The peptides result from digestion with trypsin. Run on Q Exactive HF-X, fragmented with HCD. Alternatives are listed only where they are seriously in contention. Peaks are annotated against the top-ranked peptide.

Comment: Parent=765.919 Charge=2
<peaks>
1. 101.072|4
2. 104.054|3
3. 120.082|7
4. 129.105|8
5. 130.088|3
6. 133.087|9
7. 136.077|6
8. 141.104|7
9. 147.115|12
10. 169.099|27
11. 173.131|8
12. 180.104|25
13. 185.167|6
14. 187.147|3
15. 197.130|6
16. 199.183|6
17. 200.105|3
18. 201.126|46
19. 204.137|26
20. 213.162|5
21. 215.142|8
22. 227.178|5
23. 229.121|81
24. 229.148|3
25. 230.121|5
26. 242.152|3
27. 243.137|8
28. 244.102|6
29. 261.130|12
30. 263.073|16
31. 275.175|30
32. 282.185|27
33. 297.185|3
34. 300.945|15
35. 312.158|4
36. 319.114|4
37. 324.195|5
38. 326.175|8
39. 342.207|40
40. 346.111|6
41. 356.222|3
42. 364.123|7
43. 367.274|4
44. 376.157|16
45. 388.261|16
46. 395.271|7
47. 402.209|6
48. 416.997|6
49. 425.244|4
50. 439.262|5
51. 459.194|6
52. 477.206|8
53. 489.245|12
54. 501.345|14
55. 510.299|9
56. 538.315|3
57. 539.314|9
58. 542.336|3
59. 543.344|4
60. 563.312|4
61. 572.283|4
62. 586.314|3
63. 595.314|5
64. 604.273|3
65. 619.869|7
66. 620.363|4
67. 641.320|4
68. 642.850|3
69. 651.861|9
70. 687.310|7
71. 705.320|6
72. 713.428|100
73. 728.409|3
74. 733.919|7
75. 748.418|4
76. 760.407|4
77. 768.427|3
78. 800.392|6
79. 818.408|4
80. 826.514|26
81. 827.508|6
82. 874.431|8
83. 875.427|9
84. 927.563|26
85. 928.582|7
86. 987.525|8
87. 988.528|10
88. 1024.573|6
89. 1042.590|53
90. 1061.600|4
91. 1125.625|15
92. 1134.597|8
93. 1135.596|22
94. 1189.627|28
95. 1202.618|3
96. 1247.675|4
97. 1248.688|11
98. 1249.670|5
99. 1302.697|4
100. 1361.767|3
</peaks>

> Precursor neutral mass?
1529.823 Da = 2 × (m/z − 1.00728).

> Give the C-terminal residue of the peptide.
Lysine, symbol K.

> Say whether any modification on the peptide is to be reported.
Yes. Mods: oxidation on M4.

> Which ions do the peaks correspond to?
147.115: y1 | 204.137: y2 | 275.175: y3 | 388.261: y4 | 501.345: y5 | 713.428: y7 | 826.514: y8 | 927.563: y9 | 1042.590: y10 | 1189.627: y11 | 595.314: y11(2+) | 651.861: y12(2+) | 229.121: b2 | 342.207: b3 | 489.245: b4 | 604.273: b5 | 705.320: b6 | 818.408: b7 | 129.105: y1-18 | 130.088: y1-17 | 1024.573: y10-18 | 1125.625: y11-64 | 586.314: y11-18(2+) | 642.850: y12-18(2+) | 324.195: b3-18 | 425.244: b4-64 | 641.320: b6-64 | 687.310: b6-18 | 800.392: b7-18 | 201.126: a2 | 733.919: p-64(2+) | 187.147: internal-TL-28 | 197.130: internal-TL-18 | 199.183: internal-LL-28 | 215.142: internal-TL | 227.178: internal-LL | 242.152: internal-LAG | 261.130: internal-LM[+15.9949] | 263.073: internal-M[+15.9949]D | 326.175: internal-LPD | 346.111: internal-M[+15.9949]DT-18 | 364.123: internal-M[+15.9949]DT | 376.157: internal-LM[+15.9949]D | 439.262: internal-LPDL | 477.206: internal-LM[+15.9949]DT | 510.299: internal-PDLLA | 104.054: Imm-M

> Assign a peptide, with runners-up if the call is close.
1. DLLM[+15.9949]DTLPDLLAGK [almost certain, 99%]

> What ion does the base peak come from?
The peak at m/z 713.428 is y7: the last 7 residues (PDLLAGK), charge 1+.

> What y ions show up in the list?
y1, y2, y3, y4, y5, y7, y8, y9, y10, y11 and y12.